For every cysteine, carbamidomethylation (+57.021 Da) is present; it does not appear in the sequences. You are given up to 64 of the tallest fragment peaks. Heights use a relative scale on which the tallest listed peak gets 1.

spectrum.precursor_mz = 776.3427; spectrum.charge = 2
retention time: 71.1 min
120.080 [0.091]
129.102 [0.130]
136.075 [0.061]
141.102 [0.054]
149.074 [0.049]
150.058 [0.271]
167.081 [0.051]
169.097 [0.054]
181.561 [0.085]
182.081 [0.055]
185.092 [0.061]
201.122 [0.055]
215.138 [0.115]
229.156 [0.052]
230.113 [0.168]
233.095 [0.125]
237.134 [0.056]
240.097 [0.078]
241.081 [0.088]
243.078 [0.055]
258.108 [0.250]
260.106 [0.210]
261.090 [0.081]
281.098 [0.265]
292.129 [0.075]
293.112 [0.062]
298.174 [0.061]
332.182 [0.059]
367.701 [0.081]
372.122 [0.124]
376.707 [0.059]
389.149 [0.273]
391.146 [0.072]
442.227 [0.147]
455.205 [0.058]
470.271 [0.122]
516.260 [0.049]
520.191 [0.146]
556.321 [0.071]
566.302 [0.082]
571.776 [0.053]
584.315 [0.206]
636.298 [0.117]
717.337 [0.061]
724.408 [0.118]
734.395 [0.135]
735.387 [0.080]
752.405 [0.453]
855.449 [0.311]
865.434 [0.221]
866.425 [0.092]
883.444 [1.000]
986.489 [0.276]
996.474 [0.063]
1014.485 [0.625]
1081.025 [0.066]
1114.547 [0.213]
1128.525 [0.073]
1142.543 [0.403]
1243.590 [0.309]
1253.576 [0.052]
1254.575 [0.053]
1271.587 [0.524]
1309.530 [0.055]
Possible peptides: {"EIARNPAMMQEMM": "50%", "ELARNPAMMQEMM": "50%"}
The sequence fits with Ile and with Leu.
Observed mass: 1550.671 Da
Fragment ions under the best match: PA-CO internal 141.102, y1 150.058, PA internal 169.097, a2 215.138, QE-CO internal 230.113, EM-CO internal 233.095, QE-H2O internal 240.097, EM-H2O internal 243.078, QE internal 258.108, MQ internal 260.106, EM internal 261.090, y2 281.098, b6-H2O 2+ 332.182, b7-H2O 2+ 367.701, b7 2+ 376.707, MQE internal 389.149, MMQ internal 391.146, b8 2+ 442.227, b4 470.271, y4-H2O 520.191, a5 556.321, b5-H2O 566.302, b10 2+ 571.776, b5 584.315, b11 2+ 636.298, a7 724.408, b7-H2O 734.395, b7 752.405, a8 855.449, b8-H2O 865.434, b8-NH3 866.425, b8 883.444, a9 986.489, b9-H2O 996.474, b9 1014.485, a10 1114.547, b10 1142.543, a11 1243.590, b11-H2O 1253.576, b11-H2O isotope 1254.575, b11 1271.587

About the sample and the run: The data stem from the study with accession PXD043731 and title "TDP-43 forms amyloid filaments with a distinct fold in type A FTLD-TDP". Taxon: Homo sapiens. The study determines cryo-EM structures of assembled TDP-43 filaments from prefrontal cortex of individuals with type A FTLD-TDP. Mass spectrometry of the sarkosyl-insoluble, pronase-treated filament fraction was used to identify post-translational modifications of assembled TDP-43. The two runs are STAGE-tip fractions of chymotryptic digests; there is no control group. The digest was prepared with chymotrypsin. MS2 spectra: HCD, acquired on Orbitrap Eclipse.